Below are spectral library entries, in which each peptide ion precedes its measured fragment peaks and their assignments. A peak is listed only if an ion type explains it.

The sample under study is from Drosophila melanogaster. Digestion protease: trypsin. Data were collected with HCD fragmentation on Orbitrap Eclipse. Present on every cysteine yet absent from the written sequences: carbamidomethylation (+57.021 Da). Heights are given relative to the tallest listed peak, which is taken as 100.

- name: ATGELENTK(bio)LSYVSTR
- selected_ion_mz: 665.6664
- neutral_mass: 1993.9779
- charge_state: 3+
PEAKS
[159.0762, 3] = int TG
[173.0918, 9] = b2
[175.1186, 6] = y1
[187.0710, 6] = int GE
[212.1029, 7] = b3-H2O
[215.1388, 2] = int EL-CO
[223.1073, 4] = int SY-CO
[243.1335, 5] = int EL
[251.1020, 4] = int SY
[276.1671, 5] = y2
[288.1191, 6] = int TGE
[300.1554, 5] = int GEL
[331.1613, 3] = a4
[341.1451, 3] = b4-H2O
[346.1722, 5] = y3-NH3
[359.1561, 7] = b4
[363.1990, 29] = y3
[401.2027, 4] = int TGEL
[440.2685, 3] = int K(bio)L-CO
[454.2303, 3] = b5-H2O
[462.2665, 33] = y4
[468.2618, 2] = int K(bio)L
[472.2404, 3] = b5
[552.2582, 2] = int NTK(bio)-H2O
[570.2690, 4] = int NTK(bio)
[576.7712, 3] = b9-H2O++
[583.2704, 3] = b6-H2O
[590.3117, 5] = y8++
[601.2831, 4] = b6
[625.3293, 41] = y5
[640.8357, 4] = y9++
[688.8500, 3] = y10-H2O++
[694.3513, 4] = y6-H2O
[698.2989, 3] = b7-NH3
[712.3610, 100] = y6
[798.3621, 9] = b8-H2O
[807.4334, 6] = y7-H2O
[808.4257, 3] = y7-NH3
[816.3755, 7] = b8
[825.4448, 72] = y7
[1152.5320, 4] = b9-H2O
[1170.5425, 2] = b9
[1179.6167, 8] = y8
[1280.6653, 4] = y9
[1394.7074, 4] = y10
Posterior probability: 0.90

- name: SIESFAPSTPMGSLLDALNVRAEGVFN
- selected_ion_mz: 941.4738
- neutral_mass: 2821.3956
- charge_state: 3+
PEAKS
[173.1283, 41] = a2
[201.1231, 33] = b2
[235.1076, 13] = int SF
[263.1033, 39] = y2-NH3
[268.1297, 16] = int PST-H2O
[280.1295, 100] = y2
[286.1407, 10] = int PST
[330.1648, 16] = b3
[399.1880, 18] = b4-H2O
[435.1894, 10] = int ESFA
[546.2556, 26] = b5-H2O
[599.3214, 10] = int PMGSLL
[607.3060, 12] = a6
[617.2914, 36] = b6-H2O
[635.3043, 25] = b6
[714.3477, 26] = b7-H2O
[792.3973, 43] = y7
[891.4670, 26] = y8
[951.9858, 21] = y18++
[988.4826, 19] = y9-NH3
[999.4804, 26] = b10-H2O
[1005.5089, 50] = y9
[1101.5674, 13] = y10-NH3
[1118.5929, 32] = y10
[1172.6121, 16] = y11-NH3
[1189.6310, 32] = y11
[1287.6294, 13] = y12-NH3
[1304.6575, 51] = y12
[1417.7400, 24] = y13
[1530.8174, 13] = y14
[1902.9657, 17] = y18
Posterior probability: 0.99